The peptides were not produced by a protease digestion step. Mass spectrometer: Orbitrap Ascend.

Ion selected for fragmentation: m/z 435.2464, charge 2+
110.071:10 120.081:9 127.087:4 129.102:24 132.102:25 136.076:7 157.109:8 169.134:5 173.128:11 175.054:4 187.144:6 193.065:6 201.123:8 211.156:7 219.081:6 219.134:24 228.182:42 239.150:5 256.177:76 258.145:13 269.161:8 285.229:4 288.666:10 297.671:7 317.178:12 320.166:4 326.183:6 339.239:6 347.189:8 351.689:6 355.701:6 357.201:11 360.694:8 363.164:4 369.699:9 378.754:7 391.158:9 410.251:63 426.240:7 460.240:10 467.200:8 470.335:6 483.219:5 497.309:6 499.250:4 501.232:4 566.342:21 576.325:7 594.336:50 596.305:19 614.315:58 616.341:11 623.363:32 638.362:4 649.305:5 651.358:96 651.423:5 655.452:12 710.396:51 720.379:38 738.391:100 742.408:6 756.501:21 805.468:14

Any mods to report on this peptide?
Modifications to report: none.

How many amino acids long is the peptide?
Length: 9 residues.

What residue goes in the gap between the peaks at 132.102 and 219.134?
Measured gap 87.032 versus residue mass 87.032: a match to serine (S).

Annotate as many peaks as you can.
* 738.391 = b8
* 651.358 = b7
* 256.177 = b2
* 410.251 = b4
* 614.315 = y7
* 710.396 = a8
* 594.336 = b6
* 228.182 = a2
* 720.379 = b8-H2O
* 623.363 = a7
* 132.102 = y1
* 219.134 = y2
* 566.342 = a6
* 596.305 = y7-H2O
* 258.145 = y3-H2O
* 317.178 = b7-H2O++
* 460.240 = y5
* 288.666 = b6-H2O++
* 369.699 = b8++
* 360.694 = b8-H2O++
* 201.123 = y2-H2O
* 426.240 = precursor-H2O++
* 576.325 = b6-H2O
* 297.671 = b6++
* 326.183 = b7++
* 483.219 = int(PGPSGS)
* 239.150 = b2-NH3
* 499.250 = y6-H2O

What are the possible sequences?
RVPGPSGSL (very strong)